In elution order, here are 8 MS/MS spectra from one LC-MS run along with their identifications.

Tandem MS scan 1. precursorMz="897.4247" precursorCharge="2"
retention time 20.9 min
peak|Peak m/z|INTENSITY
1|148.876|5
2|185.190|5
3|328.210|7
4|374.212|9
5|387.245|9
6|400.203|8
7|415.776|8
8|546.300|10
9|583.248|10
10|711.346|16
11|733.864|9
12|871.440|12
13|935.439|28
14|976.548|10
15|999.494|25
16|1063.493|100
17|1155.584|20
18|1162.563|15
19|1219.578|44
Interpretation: SETSGLGVGAGGQM[+15.9949]TAAQR (90%)
Backbone bonds with an ion: 6 of 18
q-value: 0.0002
Observed mass: 1792.835 Da
Order taken from the database: S1-L6, G9-A10, G11-M14, T15-A16, A17-R19
Assigned peaks: 374.21 is y3 | 546.30 is y5 | 935.44 is y9 | 1063.49 is y11 | 1162.56 is y12 | 1219.58 is y13 | 871.44 is y9-CH4SO | 999.49 is y11-CH4SO | 1155.58 is y13-CH4SO

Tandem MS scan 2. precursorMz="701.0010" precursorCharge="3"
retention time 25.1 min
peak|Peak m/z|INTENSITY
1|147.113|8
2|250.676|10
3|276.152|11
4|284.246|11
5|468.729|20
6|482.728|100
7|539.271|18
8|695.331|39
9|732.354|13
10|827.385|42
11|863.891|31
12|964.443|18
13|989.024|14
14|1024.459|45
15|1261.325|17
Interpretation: LEDRPSEHLSETSMNVEK (90%)
Backbone bonds with an ion: 6 of 17
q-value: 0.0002
Observed mass: 2099.981 Da
Order taken from the database: L1-E7, S10-N15
Assigned peaks: 147.11 is y1 | 276.15 is y2 | 1024.46 is y9 | 827.39 is b7 | 964.44 is b8 | 482.73 is b8 2+ | 539.27 is b9 2+ | 863.89 is b15 2+ | 732.35 is b13-H2O 2+ | 695.33 is precursor-NH3 3+

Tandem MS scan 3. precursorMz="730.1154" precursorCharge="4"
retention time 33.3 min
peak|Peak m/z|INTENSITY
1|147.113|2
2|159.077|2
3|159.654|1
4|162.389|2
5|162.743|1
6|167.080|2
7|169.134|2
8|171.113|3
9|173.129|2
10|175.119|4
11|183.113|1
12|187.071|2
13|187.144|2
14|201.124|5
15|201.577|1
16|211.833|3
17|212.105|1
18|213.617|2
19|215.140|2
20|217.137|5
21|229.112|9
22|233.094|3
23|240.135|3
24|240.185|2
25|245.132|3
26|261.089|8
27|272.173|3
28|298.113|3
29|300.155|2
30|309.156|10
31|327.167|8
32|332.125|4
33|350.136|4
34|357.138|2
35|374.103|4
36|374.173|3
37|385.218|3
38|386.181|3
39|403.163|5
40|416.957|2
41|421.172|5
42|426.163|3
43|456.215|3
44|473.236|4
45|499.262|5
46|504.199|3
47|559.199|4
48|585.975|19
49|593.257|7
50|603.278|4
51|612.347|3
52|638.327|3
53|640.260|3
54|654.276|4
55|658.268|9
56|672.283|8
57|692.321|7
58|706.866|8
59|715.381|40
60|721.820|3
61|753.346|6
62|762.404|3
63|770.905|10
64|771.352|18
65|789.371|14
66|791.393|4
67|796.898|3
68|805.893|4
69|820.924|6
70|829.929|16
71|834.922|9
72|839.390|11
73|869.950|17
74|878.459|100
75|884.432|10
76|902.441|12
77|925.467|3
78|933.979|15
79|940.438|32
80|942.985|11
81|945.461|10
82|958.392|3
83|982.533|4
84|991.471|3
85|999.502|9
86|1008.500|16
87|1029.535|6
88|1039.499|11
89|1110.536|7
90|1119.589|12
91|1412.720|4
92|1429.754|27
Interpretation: IDSESGTVIMEPTQPNVHEQLINHTK (90%)
Backbone bonds with an ion: 11 of 25
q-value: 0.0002
Observed mass: 2916.432 Da
Order taken from the database: I1-I9, T13-Q14, P15-V17, E19-L21, H24-T25
Assigned peaks: 147.11 is y1 | 385.22 is y3 | 499.26 is y4 | 612.35 is y5 | 982.53 is y8 | 1119.59 is y9 | 1429.75 is y12 | 715.38 is y12 2+ | 829.93 is y14 2+ | 878.46 is y15 2+ | 585.98 is y15 3+ | 942.99 is y16 2+ | 1008.50 is y17 2+ | 902.44 is b9 | 1412.72 is y12-NH3 | 706.87 is y12-NH3 2+ | 770.91 is y13-NH3 2+ | 820.92 is y14-H2O 2+ | 869.95 is y15-NH3 2+ | 933.98 is y16-H2O 2+ | 999.50 is y17-H2O 2+ | 672.28 is b7-H2O | 771.35 is b8-H2O | 884.43 is b9-H2O | 201.12 is a2 | 159.08 is GT internal | 217.14 is IM-CO internal | 233.09 is ME-CO internal | 245.13 is IM internal | 261.09 is ME internal | 309.16 is PTQ-H2O internal | 327.17 is PTQ internal | 374.17 is IME internal

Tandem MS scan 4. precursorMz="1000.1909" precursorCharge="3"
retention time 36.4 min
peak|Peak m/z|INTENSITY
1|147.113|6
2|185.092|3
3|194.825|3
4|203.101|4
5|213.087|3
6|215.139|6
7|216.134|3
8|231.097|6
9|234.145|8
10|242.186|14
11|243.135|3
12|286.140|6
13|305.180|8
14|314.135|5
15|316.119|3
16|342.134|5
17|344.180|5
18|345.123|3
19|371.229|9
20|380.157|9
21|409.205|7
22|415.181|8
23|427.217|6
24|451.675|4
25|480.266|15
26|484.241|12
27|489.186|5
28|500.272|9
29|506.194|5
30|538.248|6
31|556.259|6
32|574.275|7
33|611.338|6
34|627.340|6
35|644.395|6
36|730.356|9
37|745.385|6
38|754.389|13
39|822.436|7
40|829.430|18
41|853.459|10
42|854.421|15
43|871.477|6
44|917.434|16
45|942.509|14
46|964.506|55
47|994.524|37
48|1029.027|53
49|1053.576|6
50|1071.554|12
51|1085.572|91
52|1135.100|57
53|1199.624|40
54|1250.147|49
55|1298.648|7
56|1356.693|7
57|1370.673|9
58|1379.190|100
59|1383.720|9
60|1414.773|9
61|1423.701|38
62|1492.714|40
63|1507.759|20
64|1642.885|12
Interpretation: IKEETEVIEGEVVEVQIDRPASSGVASK (99%)
Backbone bonds with an ion: 15 of 27
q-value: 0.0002
Observed mass: 2997.551 Da
Order taken from the database: I1-K2, G10-E11, V13-E14, V15-D18, R19-V25
Assigned peaks: 147.11 is y1 | 234.15 is y2 | 305.18 is y3 | 480.27 is y10 2+ | 1414.77 is y14 | 1642.89 is y16 | 871.48 is y17 2+ | 964.51 is y19 2+ | 1029.03 is y20 2+ | 1085.57 is y21 2+ | 1135.10 is y22 2+ | 1199.62 is y23 2+ | 1250.15 is y24 2+ | 1379.19 is y26 2+ | 242.19 is b2 | 371.23 is b3 | 500.27 is b4 | 730.36 is b6 | 829.43 is b7 | 942.51 is b8 | 1071.55 is b9 | 1356.69 is b12 | 216.13 is y2-H2O | 1370.67 is y26-NH3 2+ | 994.52 is precursor-NH3 3+ | 203.10 is ET-CO internal | 213.09 is ET-H2O internal | 215.14 is IE-CO internal | 231.10 is ET internal | 243.14 is IE internal | 286.14 is GEV internal | 415.18 is EGEV internal

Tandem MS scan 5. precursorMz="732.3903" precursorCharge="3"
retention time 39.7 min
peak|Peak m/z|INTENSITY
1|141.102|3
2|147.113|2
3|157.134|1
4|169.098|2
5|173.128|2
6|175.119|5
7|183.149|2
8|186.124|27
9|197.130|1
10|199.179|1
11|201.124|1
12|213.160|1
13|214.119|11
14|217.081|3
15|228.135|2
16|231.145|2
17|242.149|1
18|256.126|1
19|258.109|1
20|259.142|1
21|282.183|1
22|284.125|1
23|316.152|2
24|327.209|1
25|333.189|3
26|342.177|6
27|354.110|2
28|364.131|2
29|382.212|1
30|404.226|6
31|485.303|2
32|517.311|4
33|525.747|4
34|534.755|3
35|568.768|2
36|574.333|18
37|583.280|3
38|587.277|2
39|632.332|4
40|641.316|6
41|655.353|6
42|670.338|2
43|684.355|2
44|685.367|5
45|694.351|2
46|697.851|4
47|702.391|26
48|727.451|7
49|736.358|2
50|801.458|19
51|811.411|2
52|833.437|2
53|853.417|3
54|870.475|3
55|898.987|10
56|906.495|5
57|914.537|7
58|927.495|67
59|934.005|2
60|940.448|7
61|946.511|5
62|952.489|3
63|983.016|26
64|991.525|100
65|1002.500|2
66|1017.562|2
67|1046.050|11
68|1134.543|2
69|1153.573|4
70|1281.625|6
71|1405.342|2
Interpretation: NVQGGSRPEVEQLVQGLAGTR (99%)
Backbone bonds with an ion: 13 of 20
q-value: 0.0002
Observed mass: 2194.149 Da
Order taken from the database: N1-V2, S6-E11, G19-T20
Assigned peaks: 175.12 is y1 | 333.19 is y3 | 404.23 is y4 | 517.31 is y5 | 574.33 is y6 | 702.39 is y7 | 801.46 is y8 | 914.54 is y9 | 870.48 is y16 2+ | 898.99 is y17 2+ | 927.50 is y18 2+ | 991.53 is y19 2+ | 214.12 is b2 | 342.18 is b3 | 1153.57 is b11 | 1281.63 is b12 | 641.32 is b12 2+ | 697.85 is b13 2+ | 811.41 is b15 2+ | 259.14 is y2-NH3 | 685.37 is y7-NH3 | 983.02 is y19-NH3 2+ | 568.77 is b11-NH3 2+ | 186.12 is a2 | 213.16 is LV internal | 228.14 is VQ internal | 242.15 is QL internal | 258.11 is EQ internal

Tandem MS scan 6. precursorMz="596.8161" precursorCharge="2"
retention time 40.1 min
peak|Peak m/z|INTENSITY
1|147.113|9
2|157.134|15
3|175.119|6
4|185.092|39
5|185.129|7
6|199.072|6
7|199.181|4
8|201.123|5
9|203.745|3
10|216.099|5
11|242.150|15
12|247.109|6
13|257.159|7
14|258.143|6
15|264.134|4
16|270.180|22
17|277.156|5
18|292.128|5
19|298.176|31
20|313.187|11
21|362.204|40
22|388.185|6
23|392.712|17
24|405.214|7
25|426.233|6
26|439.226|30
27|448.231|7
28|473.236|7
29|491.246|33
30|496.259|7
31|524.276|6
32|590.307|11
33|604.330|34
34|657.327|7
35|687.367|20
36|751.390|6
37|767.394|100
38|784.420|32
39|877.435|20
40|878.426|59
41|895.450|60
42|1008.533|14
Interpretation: [+42.0106]-AALQYLESQK (99%)
Backbone bonds with an ion: 7 of 9
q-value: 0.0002
Observed mass: 1191.618 Da
Order taken from the database: A1-A2, S8-Q9
Assigned peaks: 147.11 is y1 | 362.20 is y3 | 491.25 is y4 | 604.33 is y5 | 767.39 is y6 | 895.45 is y7 | 448.23 is y7 2+ | 1008.53 is y8 | 185.09 is b2 | 298.18 is b3 | 426.23 is b4 | 257.16 is y2-H2O | 258.14 is y2-NH3 | 473.24 is y4-H2O | 877.44 is y7-H2O | 878.43 is y7-NH3 | 439.23 is y7-H2O 2+ | 496.26 is y8-NH3 2+ | 270.18 is a3 | 157.13 is AL-CO internal | 185.13 is AL internal | 216.10 is SQ internal | 242.15 is LQ internal | 264.13 is QY-CO internal | 277.16 is YL internal | 292.13 is QY internal | 313.19 is ALQ internal | 405.21 is LQY internal

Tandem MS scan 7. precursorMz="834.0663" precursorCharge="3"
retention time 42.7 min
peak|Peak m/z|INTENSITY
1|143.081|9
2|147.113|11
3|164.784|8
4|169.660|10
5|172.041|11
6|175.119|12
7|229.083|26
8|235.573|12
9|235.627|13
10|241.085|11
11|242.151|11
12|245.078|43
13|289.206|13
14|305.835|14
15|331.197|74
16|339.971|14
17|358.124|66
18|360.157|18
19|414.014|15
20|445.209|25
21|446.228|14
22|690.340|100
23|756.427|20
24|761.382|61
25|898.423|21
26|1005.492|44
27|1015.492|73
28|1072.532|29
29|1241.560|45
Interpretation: [+42.0106]-ADEINEIREEQEQLAPFDPSK (90%)
Backbone bonds with an ion: 9 of 20
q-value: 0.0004
Observed mass: 2499.177 Da
Order taken from the database: A1-D2, N5-E10, Q11-L14, P16-F17, P19-S20
Assigned peaks: 147.11 is y1 | 331.20 is y3 | 446.23 is y4 | 690.34 is y6 | 761.38 is y7 | 1015.49 is y17 2+ | 229.08 is b2 | 358.12 is b3 | 1241.56 is b10 | 242.15 is QL internal | 245.08 is DE internal | 360.16 is PFD internal

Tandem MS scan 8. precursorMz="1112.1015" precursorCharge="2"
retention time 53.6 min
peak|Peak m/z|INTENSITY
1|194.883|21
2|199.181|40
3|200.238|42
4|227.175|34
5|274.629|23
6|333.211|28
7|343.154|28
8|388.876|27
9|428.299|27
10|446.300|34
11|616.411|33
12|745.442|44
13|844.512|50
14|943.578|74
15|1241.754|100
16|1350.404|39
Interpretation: LISGDSDFFANLVVEAVLSVK (90%)
Backbone bonds with an ion: 8 of 20
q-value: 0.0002
Observed mass: 2222.188 Da
Order taken from the database: S3-F9, A10-L12, A16-V17, S19-K21
Assigned peaks: 333.21 is y3 | 446.30 is y4 | 616.41 is y6 | 745.44 is y7 | 844.51 is y8 | 943.58 is y9 | 1241.75 is y12 | 227.18 is b2 | 199.18 is a2

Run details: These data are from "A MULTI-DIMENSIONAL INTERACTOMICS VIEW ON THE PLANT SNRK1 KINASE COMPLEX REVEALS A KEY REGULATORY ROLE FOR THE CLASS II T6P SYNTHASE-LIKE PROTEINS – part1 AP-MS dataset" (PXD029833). The sample was obtained from Arabidopsis thaliana. enzyme=trypsin.